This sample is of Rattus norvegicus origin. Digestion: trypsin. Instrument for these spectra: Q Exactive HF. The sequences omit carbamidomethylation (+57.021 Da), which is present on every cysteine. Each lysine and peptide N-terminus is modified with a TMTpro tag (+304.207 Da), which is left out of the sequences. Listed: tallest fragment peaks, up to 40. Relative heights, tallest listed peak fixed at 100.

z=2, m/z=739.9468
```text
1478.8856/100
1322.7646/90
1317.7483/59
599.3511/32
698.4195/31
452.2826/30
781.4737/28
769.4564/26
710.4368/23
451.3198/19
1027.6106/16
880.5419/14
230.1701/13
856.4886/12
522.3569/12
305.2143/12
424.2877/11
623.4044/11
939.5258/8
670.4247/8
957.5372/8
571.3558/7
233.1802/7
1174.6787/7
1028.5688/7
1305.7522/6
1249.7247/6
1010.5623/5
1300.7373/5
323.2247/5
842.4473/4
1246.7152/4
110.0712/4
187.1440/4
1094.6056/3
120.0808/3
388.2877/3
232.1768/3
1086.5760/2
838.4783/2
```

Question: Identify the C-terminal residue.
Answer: Lysine, i.e. K.

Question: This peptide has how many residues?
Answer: The peptide has 8 residues.

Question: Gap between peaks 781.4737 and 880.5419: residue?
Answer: They sit 99.0682 apart, and that matches valine (V) (residue mass 99.0684).

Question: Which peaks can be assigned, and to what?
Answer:
451.3198 y1 +K
522.3569 y2 +A
623.4044 y3 +T
710.4368 y4 +S
781.4737 y5 +A
880.5419 y6 +V
1027.6106 y7 +F
452.2826 b1 +F
599.3511 b2 +F
698.4195 b3 +V
769.4564 b4 +A
856.4886 b5 +S
957.5372 b6 +T
1028.5688 b7 +A
838.4783 b5-H2O
939.5258 b6-H2O
1010.5623 b7-H2O
424.2877 a1
571.3558 a2
670.4247 a3
1478.8856 p
120.0808 Imm-F
305.2143 tag ion

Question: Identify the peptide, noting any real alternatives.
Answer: {"FFVASTAK": "99%"}

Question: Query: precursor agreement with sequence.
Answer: The calculated value is m/z 739.9468, and the resulting error is 0.0 ppm.

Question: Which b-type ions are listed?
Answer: b1, b2, b3, b4, b5, b6 and b7.

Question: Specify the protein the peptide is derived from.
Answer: Succinate--CoA ligase [GDP-forming] subunit beta, mitochondrial (Suclg2, A0A8I6AHY6), residues 69 to 76.

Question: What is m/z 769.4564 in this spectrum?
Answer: The peak at m/z 769.4564 comes from b4, that is, the first 4 residues (FFVA), charge 1+.